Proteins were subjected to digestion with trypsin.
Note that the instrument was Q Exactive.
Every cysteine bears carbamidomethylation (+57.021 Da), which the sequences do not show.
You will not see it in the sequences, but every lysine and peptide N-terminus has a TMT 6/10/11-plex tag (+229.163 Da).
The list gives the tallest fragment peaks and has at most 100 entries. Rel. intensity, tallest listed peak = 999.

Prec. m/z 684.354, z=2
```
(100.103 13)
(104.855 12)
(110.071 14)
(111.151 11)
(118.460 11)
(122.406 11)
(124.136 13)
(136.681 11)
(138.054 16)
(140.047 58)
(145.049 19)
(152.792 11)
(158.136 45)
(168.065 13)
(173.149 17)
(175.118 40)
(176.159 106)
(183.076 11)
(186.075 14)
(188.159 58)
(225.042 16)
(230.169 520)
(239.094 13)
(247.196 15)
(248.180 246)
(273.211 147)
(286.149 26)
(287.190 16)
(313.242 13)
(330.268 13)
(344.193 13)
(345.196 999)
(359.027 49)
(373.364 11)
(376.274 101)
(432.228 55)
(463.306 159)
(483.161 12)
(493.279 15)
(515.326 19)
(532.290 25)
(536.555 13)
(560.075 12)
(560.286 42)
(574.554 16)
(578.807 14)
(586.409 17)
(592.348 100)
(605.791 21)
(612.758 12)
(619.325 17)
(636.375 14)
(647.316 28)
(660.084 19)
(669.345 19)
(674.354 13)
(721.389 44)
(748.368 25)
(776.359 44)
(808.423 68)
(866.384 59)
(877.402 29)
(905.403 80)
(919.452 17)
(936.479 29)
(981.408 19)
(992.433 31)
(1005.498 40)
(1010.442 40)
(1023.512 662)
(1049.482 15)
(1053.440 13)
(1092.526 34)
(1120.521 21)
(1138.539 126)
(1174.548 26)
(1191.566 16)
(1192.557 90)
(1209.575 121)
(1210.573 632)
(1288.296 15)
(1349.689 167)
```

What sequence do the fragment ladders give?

The precursor at m/z 684.354, charge 2+, has a neutral mass of 1366.693 Da.

y ions in order from the C-terminus, measured from water plus a proton (19.018):
y1 376.274: +357.256 = K(+229.16)
y2 463.306: +87.032 = S
y3 592.348: +129.042 = E
y4 721.389: +129.041 = E
y5 808.423: +87.034 = S
y6 936.479: +128.056 = Q
y7 1023.512: +87.033 = S
Spacing between the final y ion and MH+: 344.19 = a mass that would fit D, after taking off the terminal +229.16

We read the b series from the N-terminus, starting from a proton (1.007):
b1 345.196: +344.189 = a mass that would fit D, after taking off the terminal +229.16
b2 432.228: +87.032 = S
b3 560.286: +128.058 = Q
b4 647.316: +87.030 = S
b5 776.359: +129.043 = E
b6 905.403: +129.044 = E
b7 992.433: +87.030 = S
MH+ - H2O - last b ion: 357.26 = K(+229.16)

Combined: <344.189>SQSEESK. These steps give only the mass of each gap.

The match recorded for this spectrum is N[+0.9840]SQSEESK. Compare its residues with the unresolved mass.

344.189 = [+229.1629]-N[+0.9840] (calculated 344.190)
Calculated mass 1366.698 Da; observed 1366.693 Da.

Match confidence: 99%
Assigned peaks: 230.169: tag ion, 345.196: b1, 376.274: y1, 432.228: b2, 463.306: y2, 532.290: a3, 560.286: b3, 592.348: y3, 619.325: a4, 647.316: b4, 721.389: y4, 748.368: a5, 776.359: b5, 808.423: y5, 877.402: a6, 905.403: b6, 919.452: y6-NH3, 936.479: y6, 992.433: b7, 1005.498: y7-H2O, 1023.512: y7